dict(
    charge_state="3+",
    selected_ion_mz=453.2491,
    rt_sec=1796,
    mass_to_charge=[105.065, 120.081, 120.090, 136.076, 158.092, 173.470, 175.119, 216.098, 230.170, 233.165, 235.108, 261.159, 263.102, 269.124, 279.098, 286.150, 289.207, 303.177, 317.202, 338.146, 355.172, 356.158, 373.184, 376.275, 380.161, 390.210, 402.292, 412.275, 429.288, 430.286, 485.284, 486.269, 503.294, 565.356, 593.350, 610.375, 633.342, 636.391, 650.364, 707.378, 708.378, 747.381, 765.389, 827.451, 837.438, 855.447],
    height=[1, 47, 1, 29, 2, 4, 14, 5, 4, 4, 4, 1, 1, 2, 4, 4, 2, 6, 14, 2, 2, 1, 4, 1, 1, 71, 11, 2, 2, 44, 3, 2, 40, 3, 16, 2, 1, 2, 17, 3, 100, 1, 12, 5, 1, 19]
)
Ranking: {"(+229.16)-SIYDFLSQR": 0.99}
Mods: a TMT 6/10/11-plex tag on the N-terminus; Formula: C59[13C]4H97N14[15N]O18; Calculated monoisotopic mass: 1356.7241 Da; Mass error: +1.0 ppm; Intensity explained: 95%; Backbone bonds with an ion: 8 of 8; Protein: FAS1 domain-containing protein (CHLRE_09g393450v5, A0A2K3DDB9); Residues: 323-331; Protein's organism: Chlamydomonas reinhardtii; Measured neutral mass: 1356.725 Da; Order not fixed by the main ion series: none
Explained peaks:
120.081	imm F
136.076	imm Y
158.092	y1-NH3+
175.119	y1+
216.098	internal-SQ
230.170	tag ion
233.165	internal-FL-CO
235.108	internal-DF-CO
261.159	internal-FL
263.102	internal-DF
279.098	internal-YD
286.150	y2-NH3+
289.207	a1+
303.177	y2+
317.202	b1+
373.184	y3-NH3+
390.210	y3+
402.292	a2+
412.275	b2-H2O+
430.286	b2+
485.284	y4-H2O+
486.269	y4-NH3+
503.294	y4+
565.356	a3+
593.350	b3+
633.342	y5-NH3+
650.364	y5+
708.378	b4+
747.381	y6-H2O+
765.389	y6+
827.451	a5+
837.438	b5-H2O+
855.447	b5+

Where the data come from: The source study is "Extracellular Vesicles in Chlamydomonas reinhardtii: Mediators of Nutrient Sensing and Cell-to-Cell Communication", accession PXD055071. The sample originates from Chlamydomonas reinhardtii. Conditions of this sample: material: extracellular vesicles from culture medium. Protease used: trypsin. Spectra from Orbitrap Fusion, fragmentation method HCD.